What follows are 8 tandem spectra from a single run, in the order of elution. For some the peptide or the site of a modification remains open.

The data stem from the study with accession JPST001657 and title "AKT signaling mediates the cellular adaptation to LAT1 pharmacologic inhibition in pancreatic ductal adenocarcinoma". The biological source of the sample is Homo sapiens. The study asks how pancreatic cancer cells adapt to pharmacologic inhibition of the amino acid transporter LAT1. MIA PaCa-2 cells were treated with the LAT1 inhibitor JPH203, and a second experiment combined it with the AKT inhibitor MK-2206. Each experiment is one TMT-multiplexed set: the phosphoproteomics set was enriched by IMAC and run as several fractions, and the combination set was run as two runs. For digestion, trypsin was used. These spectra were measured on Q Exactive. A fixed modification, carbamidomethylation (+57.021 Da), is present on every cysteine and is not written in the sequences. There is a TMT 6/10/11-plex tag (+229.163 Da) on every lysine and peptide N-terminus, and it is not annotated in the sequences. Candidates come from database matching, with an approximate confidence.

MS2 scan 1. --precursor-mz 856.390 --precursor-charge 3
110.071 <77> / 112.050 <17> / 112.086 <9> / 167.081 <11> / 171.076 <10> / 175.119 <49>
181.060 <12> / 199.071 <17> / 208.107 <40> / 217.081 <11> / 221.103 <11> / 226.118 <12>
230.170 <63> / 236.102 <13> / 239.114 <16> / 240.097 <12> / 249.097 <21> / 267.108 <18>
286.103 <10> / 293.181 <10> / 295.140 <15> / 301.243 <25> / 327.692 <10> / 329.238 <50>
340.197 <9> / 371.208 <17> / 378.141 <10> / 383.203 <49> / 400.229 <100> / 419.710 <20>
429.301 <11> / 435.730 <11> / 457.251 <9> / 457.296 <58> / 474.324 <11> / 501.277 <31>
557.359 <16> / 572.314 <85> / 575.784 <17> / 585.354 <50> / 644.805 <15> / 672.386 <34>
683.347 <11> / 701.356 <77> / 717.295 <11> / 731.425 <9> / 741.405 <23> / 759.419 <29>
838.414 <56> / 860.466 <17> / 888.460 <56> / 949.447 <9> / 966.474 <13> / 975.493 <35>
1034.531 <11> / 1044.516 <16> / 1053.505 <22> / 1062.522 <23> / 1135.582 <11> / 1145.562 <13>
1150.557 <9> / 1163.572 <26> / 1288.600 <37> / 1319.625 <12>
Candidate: VQQSSESSTSS(ph)PSQHEATPGAR
Estimated confidence: strong
Competing matches: VQQSSESSTS(ph)SPSQHEATPGAR (very weak)
Peak labels for the first candidate: 175.12 [y1], 400.23 [y4], 501.28 [y5], 572.31 [y6], 701.36 [y7], 838.41 [y8], 419.71 [y8²⁺], 966.47 [y9], 1053.51 [y10], 1150.56 [y11], 575.78 [y11²⁺], 329.24 [b1], 457.30 [b2], 585.35 [b3], 672.39 [b4], 759.42 [b5], 888.46 [b6], 975.49 [b7], 1062.52 [b8], 1163.57 [b9], 383.20 [y4-NH3], 683.35 [y7-H2O], 949.45 [y9-NH3], 741.41 [b5-H2O], 1044.52 [b8-H2O], 1145.56 [b9-H2O], 1319.63 [b11-H3PO4], 301.24 [a1], 429.30 [a2], 557.36 [a3], 731.43 [a5], 860.47 [a6], 1034.53 [a8], 1135.58 [a9], 199.07 [int SE-H2O], 217.08 [int SE], 226.12 [int PGA], 239.11 [int HE-CO], 249.10 [int HE-H2O], 267.11 [int HE], 110.07 [imm(H)], 112.09 [imm(R-NH3)], 230.17 [tag ion]

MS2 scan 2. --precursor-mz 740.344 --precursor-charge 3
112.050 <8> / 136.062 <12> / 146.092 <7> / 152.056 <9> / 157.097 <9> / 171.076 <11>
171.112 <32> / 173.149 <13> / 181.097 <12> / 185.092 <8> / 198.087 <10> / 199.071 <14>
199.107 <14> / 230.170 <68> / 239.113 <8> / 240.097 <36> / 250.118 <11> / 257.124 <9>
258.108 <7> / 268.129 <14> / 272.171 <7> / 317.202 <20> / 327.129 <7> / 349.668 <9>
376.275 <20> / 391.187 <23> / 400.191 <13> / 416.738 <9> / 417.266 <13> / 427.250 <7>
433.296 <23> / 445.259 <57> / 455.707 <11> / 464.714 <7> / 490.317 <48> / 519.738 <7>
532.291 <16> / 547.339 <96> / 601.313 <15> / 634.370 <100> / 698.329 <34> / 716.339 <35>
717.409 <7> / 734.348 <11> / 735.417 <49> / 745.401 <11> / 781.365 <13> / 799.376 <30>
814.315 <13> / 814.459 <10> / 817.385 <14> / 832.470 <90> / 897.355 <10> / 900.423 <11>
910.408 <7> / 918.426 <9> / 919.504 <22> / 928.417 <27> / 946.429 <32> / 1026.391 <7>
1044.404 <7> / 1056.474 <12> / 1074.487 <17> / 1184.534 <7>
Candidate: SQSS(ph)DTEQQSPTSGGGK
Estimated confidence: strong
Peak labels: 376.28 [y1], 433.30 [y2], 490.32 [y3], 547.34 [y4], 634.37 [y5], 735.42 [y6], 832.47 [y7], 416.74 [y7²⁺], 919.50 [y8], 317.20 [b1], 445.26 [b2], 532.29 [b3], 814.32 [b5], 1044.40 [b7], 717.41 [y6-H2O], 814.46 [y7-H2O], 427.25 [b2-H2O], 601.31 [b4-H3PO4], 716.34 [b5-H3PO4], 817.39 [b6-H3PO4], 897.36 [b6-H2O], 946.43 [b7-H3PO4], 1026.39 [b7-H2O], 1074.49 [b8-H3PO4], 417.27 [a2], 157.10 [int SP-CO], 171.11 [int PT-CO], 181.10 [int PT-H2O], 185.09 [int SP], 199.11 [int PT], 240.10 [int EQ-H2O], 257.12 [int QQ], 258.11 [int EQ], 230.17 [tag ion]

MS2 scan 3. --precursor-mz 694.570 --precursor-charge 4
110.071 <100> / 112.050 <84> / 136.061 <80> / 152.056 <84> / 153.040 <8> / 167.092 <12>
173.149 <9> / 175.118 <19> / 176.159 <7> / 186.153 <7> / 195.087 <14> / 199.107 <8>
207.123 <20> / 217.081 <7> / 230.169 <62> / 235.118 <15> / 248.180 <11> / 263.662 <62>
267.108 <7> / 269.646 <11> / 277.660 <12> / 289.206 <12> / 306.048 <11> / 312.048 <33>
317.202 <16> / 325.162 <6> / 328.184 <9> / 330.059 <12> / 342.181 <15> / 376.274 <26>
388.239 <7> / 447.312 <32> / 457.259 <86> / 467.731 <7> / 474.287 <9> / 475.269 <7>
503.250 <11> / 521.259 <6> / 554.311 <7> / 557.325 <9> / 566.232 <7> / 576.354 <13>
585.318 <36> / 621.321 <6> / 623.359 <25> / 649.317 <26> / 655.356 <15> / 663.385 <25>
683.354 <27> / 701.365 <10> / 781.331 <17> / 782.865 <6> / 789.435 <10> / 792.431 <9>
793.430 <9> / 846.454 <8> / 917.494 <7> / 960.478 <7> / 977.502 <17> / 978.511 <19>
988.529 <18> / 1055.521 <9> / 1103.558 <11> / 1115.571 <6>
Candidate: SAS(ph)PEVSEGHENQHGQESEAK
Estimated confidence: very strong
Peak labels: 376.27 [y1], 447.31 [y2], 576.35 [y3], 663.39 [y4], 792.43 [y5], 977.50 [y7], 317.20 [b1], 388.24 [b2], 781.33 [b5], 960.48 [y7-NH3], 457.26 [b3-H3PO4], 554.31 [b4-H3PO4], 683.35 [b5-H3PO4], 1055.52 [b9-H3PO4], 289.21 [a1], 110.07 [imm(H)], 230.17 [tag ion], 793.43 [y5 iso1], 978.51 [y7 iso1]

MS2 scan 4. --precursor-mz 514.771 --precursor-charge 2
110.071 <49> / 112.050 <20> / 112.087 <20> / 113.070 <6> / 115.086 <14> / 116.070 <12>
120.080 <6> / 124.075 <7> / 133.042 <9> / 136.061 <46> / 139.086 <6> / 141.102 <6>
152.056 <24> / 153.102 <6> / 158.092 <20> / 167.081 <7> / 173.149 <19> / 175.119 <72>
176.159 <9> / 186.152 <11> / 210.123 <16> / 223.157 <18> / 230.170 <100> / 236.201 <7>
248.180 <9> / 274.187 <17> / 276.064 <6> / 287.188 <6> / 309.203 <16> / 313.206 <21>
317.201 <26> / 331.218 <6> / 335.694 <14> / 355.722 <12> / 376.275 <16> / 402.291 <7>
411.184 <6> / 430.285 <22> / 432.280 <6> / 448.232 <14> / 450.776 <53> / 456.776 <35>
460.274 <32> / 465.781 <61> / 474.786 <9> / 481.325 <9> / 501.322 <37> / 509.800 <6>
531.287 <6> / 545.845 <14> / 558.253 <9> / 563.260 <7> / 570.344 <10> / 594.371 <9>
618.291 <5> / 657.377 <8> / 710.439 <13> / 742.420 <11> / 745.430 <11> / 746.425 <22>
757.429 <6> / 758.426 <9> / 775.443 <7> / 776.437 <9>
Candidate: SIASS(ph)VR
Estimated confidence: moderate
Competing matches: SIAS(ph)SVR (very weak)
Peak labels for the first candidate: 175.12 [y1], 274.19 [y2], 317.20 [b1], 430.29 [b2], 501.32 [b3], 158.09 [y1-NH3], 570.34 [b4-H2O], 657.38 [b5-H3PO4], 402.29 [a2], 465.78 [prec-H3PO4²⁺], 112.09 [imm(R-NH3)], 230.17 [tag ion]

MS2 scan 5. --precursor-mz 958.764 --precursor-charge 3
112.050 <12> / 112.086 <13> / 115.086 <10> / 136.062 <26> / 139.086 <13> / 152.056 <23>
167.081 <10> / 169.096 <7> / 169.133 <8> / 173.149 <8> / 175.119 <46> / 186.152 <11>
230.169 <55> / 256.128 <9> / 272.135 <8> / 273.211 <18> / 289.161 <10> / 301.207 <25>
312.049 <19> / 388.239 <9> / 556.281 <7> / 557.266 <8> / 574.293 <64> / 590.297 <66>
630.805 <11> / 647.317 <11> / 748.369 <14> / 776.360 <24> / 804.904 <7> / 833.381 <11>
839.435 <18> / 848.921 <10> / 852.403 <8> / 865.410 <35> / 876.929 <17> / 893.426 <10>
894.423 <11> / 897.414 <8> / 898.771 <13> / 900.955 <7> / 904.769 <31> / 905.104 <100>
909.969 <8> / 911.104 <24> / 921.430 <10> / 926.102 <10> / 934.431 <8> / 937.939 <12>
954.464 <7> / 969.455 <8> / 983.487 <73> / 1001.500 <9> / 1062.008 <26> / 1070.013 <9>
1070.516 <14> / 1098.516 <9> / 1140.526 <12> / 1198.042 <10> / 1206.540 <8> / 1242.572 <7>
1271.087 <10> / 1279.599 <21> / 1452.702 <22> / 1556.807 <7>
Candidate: ASSDGEGTM(ox)SRPASVDGSPVS(ph)PSTNR
Estimated confidence: strong
Competing matches: ASSDGEGTM(ox)SRPASVDGS(ph)PVSPSTNR (very weak)
Peak labels for the first candidate: 175.12 [y1], 289.16 [y2], 574.29 [y5], 301.21 [b1], 388.24 [b2], 590.30 [b4], 647.32 [b5], 776.36 [b6], 833.38 [b7], 934.43 [b8], 897.41 [b16²⁺], 272.14 [y2-NH3], 556.28 [y5-H2O], 557.27 [y5-NH3], 839.44 [y8-H3PO4], 983.49 [y10-H3PO4], 1098.52 [y11-H3PO4], 1452.70 [y15-H3PO4], 804.90 [y16-H3PO4²⁺], 273.21 [a1], 748.37 [a6], 926.10 [prec-H3PO4³⁺], 169.10 [int PA], 256.13 [int PAS], 112.09 [imm(R-NH3)], 230.17 [tag ion]

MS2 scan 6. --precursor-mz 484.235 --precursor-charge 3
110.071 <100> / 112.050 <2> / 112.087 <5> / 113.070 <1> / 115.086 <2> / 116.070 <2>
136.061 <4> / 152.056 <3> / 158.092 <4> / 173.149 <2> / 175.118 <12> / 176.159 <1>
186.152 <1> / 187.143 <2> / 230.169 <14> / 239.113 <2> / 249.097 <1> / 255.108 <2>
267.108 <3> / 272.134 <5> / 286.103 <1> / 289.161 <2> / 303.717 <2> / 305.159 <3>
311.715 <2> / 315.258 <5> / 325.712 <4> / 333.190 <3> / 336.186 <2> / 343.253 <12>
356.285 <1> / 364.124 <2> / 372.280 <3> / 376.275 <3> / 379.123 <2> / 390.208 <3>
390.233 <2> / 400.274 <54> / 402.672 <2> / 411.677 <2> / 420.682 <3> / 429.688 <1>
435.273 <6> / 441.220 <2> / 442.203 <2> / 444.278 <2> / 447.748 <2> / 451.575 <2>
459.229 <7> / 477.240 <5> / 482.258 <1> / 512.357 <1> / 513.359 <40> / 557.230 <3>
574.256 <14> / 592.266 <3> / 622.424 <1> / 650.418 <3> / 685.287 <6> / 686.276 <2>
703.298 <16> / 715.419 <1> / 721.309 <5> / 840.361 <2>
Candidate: LGIHEDS(ph)TNR
Estimated confidence: very strong
Peak labels: 175.12 [y1], 289.16 [y2], 390.21 [y3], 343.25 [b1], 400.27 [b2], 513.36 [b3], 650.42 [b4], 325.71 [b4²⁺], 390.23 [b5²⁺], 447.75 [b6²⁺], 158.09 [y1-NH3], 272.13 [y2-NH3], 459.23 [y4-H3PO4], 574.26 [y5-H3PO4], 703.30 [y6-H3PO4], 840.36 [y7-H3PO4], 420.68 [y7-H3PO4²⁺], 482.26 [b7-H3PO4²⁺], 315.26 [a1], 372.28 [a2], 622.42 [a4], 451.58 [prec-H3PO4³⁺], 239.11 [int HE-CO], 249.10 [int HE-H2O], 267.11 [int HE], 110.07 [imm(H)], 112.09 [imm(R-NH3)], 230.17 [tag ion]

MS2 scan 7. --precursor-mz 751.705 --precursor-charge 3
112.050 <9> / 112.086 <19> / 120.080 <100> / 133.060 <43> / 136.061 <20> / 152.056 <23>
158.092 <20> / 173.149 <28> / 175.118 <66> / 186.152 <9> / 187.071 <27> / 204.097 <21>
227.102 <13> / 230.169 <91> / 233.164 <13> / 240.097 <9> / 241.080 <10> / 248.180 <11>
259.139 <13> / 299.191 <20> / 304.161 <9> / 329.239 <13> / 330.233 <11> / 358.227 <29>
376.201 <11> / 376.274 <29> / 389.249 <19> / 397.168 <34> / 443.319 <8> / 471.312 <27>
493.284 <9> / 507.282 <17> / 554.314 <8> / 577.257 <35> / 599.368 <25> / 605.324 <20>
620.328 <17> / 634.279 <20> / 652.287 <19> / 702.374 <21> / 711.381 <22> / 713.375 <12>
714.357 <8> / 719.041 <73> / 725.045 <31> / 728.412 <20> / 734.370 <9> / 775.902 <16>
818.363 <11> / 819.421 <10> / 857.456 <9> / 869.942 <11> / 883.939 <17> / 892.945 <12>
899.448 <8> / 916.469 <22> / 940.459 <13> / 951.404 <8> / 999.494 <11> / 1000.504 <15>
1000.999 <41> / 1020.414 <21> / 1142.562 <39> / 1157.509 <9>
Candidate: QLQEERPELS(ph)ESELTR
Estimated confidence: very strong
Peak labels: 175.12 [y1], 389.25 [y3], 605.32 [y5], 734.37 [y6], 358.23 [b1], 471.31 [b2], 599.37 [b3], 728.41 [b4], 857.46 [b5], 507.28 [b6²⁺], 620.33 [b8²⁺], 158.09 [y1-NH3], 259.14 [y2-NH3], 916.47 [y8-H3PO4], 1142.56 [y10-H3PO4], 714.36 [y12-H3PO4²⁺], 899.45 [y15-H3PO4²⁺], 711.38 [b4-NH3], 775.90 [b11-H3PO4²⁺], 819.42 [b12-H3PO4²⁺], 883.94 [b13-H3PO4²⁺], 330.23 [a1], 443.32 [a2], 719.04 [prec-H3PO4³⁺], 112.09 [imm(R-NH3)], 230.17 [tag ion]

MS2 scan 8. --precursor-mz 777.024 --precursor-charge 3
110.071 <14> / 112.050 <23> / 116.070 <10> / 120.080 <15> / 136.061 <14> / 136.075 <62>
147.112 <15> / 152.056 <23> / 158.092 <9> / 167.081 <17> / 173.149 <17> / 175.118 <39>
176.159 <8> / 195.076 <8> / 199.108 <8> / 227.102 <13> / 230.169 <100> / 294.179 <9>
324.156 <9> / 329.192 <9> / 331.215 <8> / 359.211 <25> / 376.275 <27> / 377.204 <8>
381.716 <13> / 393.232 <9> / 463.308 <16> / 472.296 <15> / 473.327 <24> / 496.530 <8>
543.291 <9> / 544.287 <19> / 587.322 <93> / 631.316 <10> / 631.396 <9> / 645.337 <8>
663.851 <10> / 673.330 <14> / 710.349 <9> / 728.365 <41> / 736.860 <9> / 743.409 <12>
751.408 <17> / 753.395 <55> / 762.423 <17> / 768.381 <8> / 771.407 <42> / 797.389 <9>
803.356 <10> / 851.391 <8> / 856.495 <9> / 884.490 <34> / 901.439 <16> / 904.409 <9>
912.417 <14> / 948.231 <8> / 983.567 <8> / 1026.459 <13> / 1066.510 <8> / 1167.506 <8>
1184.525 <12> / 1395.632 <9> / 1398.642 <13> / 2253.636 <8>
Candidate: ELDPSLVSANDS(ph)PSGM(ox)QTR
Estimated confidence: weak
Competing matches: ELDPSLVSANDSPS(ph)GM(ox)QTR (very weak); ELDPSLVS(ph)ANDSPSGM(ox)QTR (very weak); ELDPSLVSANDSPSGM(ox)QT(ph)R (very weak)
Peak labels for the first candidate: 175.12 [y1], 359.21 [b1], 472.30 [b2], 587.32 [b3], 771.41 [b5], 884.49 [b6], 983.57 [b7], 158.09 [y1-NH3], 631.32 [y6-CH4SO], 728.37 [y7-CH4SO], 753.40 [b5-H2O], 331.22 [a1], 743.41 [a5], 856.50 [a6], 230.17 [tag ion]